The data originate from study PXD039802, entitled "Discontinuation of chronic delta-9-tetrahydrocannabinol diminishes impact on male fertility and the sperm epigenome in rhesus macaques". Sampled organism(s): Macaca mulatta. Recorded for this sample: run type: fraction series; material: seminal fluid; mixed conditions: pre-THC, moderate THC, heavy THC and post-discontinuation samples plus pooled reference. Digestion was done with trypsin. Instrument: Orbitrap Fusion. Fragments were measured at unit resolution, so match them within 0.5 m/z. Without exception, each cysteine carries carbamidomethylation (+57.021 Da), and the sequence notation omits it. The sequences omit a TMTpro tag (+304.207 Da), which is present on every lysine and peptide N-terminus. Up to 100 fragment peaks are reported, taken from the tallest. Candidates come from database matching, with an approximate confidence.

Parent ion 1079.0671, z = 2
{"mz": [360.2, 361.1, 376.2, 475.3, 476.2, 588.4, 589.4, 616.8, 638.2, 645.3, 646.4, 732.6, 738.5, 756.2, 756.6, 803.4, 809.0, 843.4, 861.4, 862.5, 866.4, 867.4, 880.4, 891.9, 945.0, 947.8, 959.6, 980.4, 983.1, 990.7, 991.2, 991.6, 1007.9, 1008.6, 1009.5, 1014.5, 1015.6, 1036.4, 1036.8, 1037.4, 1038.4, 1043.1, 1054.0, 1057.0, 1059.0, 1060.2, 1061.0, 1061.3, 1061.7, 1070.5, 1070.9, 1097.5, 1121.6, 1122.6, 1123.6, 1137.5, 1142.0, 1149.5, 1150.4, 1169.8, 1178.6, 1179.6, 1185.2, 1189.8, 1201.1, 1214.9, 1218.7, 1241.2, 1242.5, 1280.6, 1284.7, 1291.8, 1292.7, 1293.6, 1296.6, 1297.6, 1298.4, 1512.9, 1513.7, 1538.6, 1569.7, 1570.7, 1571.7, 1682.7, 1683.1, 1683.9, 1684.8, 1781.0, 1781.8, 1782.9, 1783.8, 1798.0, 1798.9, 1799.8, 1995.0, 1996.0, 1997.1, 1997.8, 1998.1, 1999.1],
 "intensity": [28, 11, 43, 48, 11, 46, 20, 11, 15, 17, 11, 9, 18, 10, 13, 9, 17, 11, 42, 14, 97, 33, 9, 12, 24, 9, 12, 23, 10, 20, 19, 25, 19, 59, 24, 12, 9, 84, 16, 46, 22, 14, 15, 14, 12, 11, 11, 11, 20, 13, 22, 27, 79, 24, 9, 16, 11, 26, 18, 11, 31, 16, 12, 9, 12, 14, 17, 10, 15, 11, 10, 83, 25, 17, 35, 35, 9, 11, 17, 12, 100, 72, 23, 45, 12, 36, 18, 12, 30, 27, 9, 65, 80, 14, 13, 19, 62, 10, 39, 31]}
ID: AVIGSEFIGIGGNYDGAGR (0.99)
Residues whose order the peaks leave open: S5-E6, G11-N13, Y14-D15, G16-R19
Explained peaks: 1569.7 -> y16, 866.4 -> y9, 1036.4 -> y11, 1291.8 -> b10, 1798.9 -> b15 13C, 1121.6 -> b8, 1570.7 -> y16 13C, 1798.0 -> b15, 1008.6 -> b7, 475.3 -> b2 or y5, 588.4 -> b3, 1682.7 -> y17, 376.2 -> b1, 861.4 -> b6, 1296.6 -> y13, 1297.6 -> y13 13C, 867.4 -> y9 13C, 1178.6 -> b9, 1781.8 -> y18, 360.2 -> y4, 1782.9 -> y18 13C, 1149.5 -> y12, 1292.7 -> b10 13C, 1009.5 -> b7 13C, 1122.6 -> b8 13C, 589.4 -> b3 13C, 1150.4 -> y12 13C, 645.3 -> b4, 1179.6 -> b9 13C, 638.2 -> y6, 862.5 -> b6 13C, 843.4 -> b6-H2O